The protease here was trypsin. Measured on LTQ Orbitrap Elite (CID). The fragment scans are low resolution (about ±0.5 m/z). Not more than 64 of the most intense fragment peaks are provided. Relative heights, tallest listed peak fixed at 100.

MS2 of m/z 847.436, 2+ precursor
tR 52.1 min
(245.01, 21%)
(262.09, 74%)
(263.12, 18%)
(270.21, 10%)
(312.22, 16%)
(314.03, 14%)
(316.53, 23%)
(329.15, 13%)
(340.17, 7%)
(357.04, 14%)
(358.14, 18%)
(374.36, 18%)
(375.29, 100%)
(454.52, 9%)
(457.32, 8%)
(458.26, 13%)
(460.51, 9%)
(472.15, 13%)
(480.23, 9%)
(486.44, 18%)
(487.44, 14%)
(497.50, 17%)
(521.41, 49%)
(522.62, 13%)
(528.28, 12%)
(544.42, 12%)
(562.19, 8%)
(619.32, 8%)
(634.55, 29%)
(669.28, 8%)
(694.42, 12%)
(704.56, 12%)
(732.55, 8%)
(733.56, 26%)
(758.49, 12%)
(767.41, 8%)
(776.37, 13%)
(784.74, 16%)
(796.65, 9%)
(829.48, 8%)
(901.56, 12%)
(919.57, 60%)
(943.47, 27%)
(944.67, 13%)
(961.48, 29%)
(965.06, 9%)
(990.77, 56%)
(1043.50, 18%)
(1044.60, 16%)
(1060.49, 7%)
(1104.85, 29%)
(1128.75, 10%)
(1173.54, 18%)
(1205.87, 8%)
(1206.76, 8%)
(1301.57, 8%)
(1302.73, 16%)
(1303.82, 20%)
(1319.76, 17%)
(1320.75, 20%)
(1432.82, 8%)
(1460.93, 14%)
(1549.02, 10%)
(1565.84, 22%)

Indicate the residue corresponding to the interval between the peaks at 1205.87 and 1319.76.
The separation is 113.89, consistent with asparagine (N) at residue mass 114.04.

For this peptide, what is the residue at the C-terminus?
The residue is lysine (K).

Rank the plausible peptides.
NFINTNAADVIM(ox)GVAK - high, 99%

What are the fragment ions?
374.36 = y4, 521.41 = y5 +M(ox), 634.55 = y6 +I, 733.56 = y7 +V, 919.57 = y9 +AD, 460.51 = y9++, 990.77 = y10 +A, 1205.87 = y12 +TN, 1319.76 = y13 +N, 1432.82 = y14 +I, 262.09 = b2 +NF, 375.29 = b3 +I, 704.56 = b6 +NTN, 961.48 = b9 +AAD, 1060.49 = b10 +V, 1320.75 = b12 +IM(ox), 901.56 = y9-H2O, 758.49 = b7-NH3, 829.48 = b8-NH3, 943.47 = b9-H2O, 1043.50 = b10-NH3, 1302.73 = b12-H2O or y13-NH3, 1206.76 = y12 M+1